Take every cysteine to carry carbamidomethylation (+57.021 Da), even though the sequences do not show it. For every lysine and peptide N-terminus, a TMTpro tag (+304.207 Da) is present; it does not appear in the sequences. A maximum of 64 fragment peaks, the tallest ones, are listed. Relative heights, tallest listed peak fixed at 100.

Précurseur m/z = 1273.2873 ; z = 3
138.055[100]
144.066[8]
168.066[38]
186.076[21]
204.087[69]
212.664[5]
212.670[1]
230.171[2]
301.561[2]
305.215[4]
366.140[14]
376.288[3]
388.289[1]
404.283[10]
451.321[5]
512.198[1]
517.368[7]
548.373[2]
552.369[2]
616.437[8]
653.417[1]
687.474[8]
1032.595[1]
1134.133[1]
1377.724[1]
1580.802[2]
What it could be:
- VLVAPPSEEANTTK with an N-glycan of about 1753 Da, composition not settled, taking the precursor as the M+1 isotope peak, high
Observed mass: 3816.840 Da
Fragment annotation: ox HexNAc fragment 138.055, ox HexNAc 204.087, ox HexNAc-2H2O 168.066, ox HexNAc-H2O 186.076, ox HexHexNAc 366.140, b1 404.283, ox HexNAc fragment 144.066, b3 616.437, b4 687.474, b2 517.368, y1 451.321, intact tag 305.215, a1 376.288, y2 552.369, y10 1377.724, y3 653.417, Y0(2+) 1032.595, ox HexHexNAcFuc 512.198, Y1(2+) 1134.133

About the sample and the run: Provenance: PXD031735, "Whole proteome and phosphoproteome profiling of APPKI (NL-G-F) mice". Source species: Mus musculus. Experimental condition: material: brain. Proteins were proteolysed with trypsin. For these measurements the instrument was Q Exactive HF and fragmentation was done by HCD.